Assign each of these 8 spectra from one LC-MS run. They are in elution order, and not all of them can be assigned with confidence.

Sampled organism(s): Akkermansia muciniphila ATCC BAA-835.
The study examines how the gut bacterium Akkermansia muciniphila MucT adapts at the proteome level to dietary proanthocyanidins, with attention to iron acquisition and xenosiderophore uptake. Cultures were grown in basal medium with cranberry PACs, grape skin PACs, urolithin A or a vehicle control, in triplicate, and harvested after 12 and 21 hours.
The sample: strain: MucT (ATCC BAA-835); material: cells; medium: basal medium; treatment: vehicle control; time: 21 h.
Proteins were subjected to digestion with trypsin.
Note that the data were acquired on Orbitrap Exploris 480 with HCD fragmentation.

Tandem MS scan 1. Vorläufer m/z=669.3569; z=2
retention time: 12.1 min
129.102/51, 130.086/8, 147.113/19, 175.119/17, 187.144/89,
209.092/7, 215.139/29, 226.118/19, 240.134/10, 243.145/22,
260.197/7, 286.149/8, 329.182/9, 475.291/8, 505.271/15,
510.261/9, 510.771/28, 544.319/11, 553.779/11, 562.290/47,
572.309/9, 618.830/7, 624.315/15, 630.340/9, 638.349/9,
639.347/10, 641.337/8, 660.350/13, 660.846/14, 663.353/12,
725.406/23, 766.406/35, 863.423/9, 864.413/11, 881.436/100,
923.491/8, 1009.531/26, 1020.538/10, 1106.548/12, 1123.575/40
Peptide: TINKN(+0.98)GAYNTLK - 0.99
Chemical formula: C58H96N16O20; Taxon: Akkermansia muciniphila; Order not fixed by the main ion series: G6-A7, N9-T10
Peak labels: y1 147.113, y2 260.197, y4 475.291, y5 638.349, y7 766.406, y8 881.436, y9 1009.531, y9^2 505.271, y10 1123.575, y10^2 562.290, y11^2 618.830, b2 215.139, b3 329.182, b5 572.309, b8 863.423, y1-18 129.102, y1-17 130.086, y8-17 864.413, y10-17 1106.548, y10-17^2 553.779, a2 187.144, prec-18^2 660.350, prec-17^2 660.846, internal-NK 243.145

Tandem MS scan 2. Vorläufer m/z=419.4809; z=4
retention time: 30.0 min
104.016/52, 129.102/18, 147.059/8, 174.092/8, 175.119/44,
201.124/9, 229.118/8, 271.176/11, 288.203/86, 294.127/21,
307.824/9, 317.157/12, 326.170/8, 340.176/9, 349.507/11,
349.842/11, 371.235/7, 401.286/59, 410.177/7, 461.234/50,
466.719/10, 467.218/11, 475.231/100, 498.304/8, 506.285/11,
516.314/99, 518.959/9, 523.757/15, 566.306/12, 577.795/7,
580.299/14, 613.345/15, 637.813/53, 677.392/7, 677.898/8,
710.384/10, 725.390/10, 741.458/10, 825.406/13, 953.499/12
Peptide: C(+71.04)FKDDRLPLDIIR - 0.75; other - 0.25
Peak labels: y1 175.119, y2 288.203, y3 401.286, y4 516.314, y10^2 613.345, y11^2 677.392, b7^2 475.231, b7^3 317.157, b8^2 523.757, b8^3 349.507, b9^2 580.299, b10^2 637.813, y2-17 271.176, y4-18 498.304, b6-17^2 410.177, b7-17^2 466.719, a1 147.059, a2 294.127, internal-LD-28 201.124, internal-LD 229.118, internal-PLD 326.170, b8^3 13C 349.842, b7-17^2 13C 467.218, y11^2 13C 677.898

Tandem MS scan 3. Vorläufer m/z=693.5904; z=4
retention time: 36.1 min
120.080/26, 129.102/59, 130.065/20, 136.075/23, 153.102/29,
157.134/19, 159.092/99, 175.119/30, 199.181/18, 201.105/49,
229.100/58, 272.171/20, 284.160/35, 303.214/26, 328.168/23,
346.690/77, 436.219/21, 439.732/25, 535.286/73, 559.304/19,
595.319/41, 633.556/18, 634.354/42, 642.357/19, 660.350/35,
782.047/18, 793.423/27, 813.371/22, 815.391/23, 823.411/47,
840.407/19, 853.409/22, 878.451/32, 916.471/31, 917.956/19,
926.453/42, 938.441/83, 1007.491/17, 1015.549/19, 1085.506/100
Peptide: KGSYVVNCAIT(-18.01)PM(+15.99)VSLCEWPYEKR - 0.20; KGSYVVNCAITPM(+15.99)VS(-18.01)LCEWPYEKR - 0.15; other - 0.65
The site of the modification is ambiguous.
Peak labels for the leading candidate: y1 175.119, y2 303.214, y4 595.319, y5^2 346.690, y6 878.451, y6^2 439.732, y7 1007.491, b4 436.219, b5 535.286, b6 634.354, b18-18^2 938.441, imm. Y 136.075, imm. W 159.092

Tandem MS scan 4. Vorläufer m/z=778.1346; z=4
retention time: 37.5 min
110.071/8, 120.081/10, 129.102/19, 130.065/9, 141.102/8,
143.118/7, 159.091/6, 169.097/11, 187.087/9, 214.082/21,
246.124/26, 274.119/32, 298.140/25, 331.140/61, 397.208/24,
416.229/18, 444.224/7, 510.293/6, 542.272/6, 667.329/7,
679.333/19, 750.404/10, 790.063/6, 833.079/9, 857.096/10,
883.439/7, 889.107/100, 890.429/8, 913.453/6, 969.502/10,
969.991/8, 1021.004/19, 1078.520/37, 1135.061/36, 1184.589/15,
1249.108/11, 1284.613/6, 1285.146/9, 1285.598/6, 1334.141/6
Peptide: SWGIPAEVIDCGGFKTRFPEESQASVAAR with an M+1 precursor - 0.90
Chemical formula: C137H210N38O43S; Taxon: Akkermansia muciniphila; Order not fixed by the main ion series: S1-W2, F14-R29
Peak labels: y18^2 969.502, y19^2 1021.004, y20^2 1078.520, y21^2 1135.061, y22^2 1184.589, y22^3 790.063, y23^2 1249.108, y23^3 833.079, y24^2 1284.613, y25^3 889.107, b2 274.119, b3 331.140, b4 444.224, b13 1285.598, a2 246.124, a4 416.229, internal-PA-28 141.102, internal-PA 169.097, internal-PAE 298.140, internal-PAEV 397.208, internal-PAEVI 510.293, imm. F 120.081, imm. W 159.091

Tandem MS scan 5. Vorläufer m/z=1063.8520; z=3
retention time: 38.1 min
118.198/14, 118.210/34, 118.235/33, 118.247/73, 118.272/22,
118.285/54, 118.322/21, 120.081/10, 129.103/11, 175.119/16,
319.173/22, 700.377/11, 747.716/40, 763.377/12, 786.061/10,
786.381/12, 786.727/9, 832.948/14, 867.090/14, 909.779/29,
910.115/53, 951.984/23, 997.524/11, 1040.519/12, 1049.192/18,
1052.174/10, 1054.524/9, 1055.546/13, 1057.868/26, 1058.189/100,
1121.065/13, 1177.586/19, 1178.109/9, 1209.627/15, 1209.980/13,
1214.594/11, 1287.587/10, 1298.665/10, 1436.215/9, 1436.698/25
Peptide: VFTDELEDLARTQIRDVC(+71.04)NHPAFEGSR - 0.35; other - 0.65
Peak labels: y1 175.119, y3 319.173, y7 763.377, y11 1287.587, y19^2 1121.065, b16^2 951.984, prec-17^3 1058.189, imm. F 120.081

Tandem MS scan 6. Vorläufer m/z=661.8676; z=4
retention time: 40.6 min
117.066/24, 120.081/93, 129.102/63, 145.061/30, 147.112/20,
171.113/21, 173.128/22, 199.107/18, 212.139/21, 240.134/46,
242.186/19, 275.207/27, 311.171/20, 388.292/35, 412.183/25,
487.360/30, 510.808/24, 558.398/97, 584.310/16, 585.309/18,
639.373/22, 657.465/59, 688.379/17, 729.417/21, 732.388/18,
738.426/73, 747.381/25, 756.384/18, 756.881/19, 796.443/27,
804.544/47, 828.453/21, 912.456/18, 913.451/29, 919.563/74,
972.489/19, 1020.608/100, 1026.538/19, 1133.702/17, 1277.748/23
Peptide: no reliable match

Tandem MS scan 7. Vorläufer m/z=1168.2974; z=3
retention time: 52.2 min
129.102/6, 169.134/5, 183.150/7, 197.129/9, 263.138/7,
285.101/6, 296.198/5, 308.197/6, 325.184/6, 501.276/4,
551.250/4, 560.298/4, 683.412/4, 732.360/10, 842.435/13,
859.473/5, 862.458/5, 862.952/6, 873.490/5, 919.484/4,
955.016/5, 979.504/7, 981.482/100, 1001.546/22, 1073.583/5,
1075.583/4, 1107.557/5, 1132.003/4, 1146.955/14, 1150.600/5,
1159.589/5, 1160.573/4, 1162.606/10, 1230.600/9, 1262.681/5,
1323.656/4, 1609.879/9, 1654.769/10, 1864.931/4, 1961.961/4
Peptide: M(+15.99)HPAVEQIRQYLQ(+0.98)LIALQFVQHPEQAELR - 0.30; M(+15.99)HPAVEQIRQ(+0.98)YLQLIALQFVQHPEQAELR - 0.30; M(+15.99)HPAVEQ(+0.98)IRQYLQLIALQFVQHPEQAELR - 0.25
Taxon: Akkermansia muciniphila
Peak labels for the leading candidate: y7 842.435, y8 979.504, y9 1107.557, y27^2 1609.879, y27^3 1073.583, b2 285.101, b14^2 862.952, b15^2 919.484, b16^2 955.016, b18^2 1075.583, b21^2 1262.681, y12-18^2 732.360, prec-64^3 1146.955, prec-17^3 1162.606

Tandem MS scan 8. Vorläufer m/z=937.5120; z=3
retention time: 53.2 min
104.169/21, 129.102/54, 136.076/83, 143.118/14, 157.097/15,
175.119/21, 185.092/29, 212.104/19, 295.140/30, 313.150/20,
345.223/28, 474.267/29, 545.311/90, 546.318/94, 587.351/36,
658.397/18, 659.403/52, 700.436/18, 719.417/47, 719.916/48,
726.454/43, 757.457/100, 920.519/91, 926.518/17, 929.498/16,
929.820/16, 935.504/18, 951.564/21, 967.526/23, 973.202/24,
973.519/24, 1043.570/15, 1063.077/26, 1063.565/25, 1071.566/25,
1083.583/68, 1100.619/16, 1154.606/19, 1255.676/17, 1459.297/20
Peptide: none found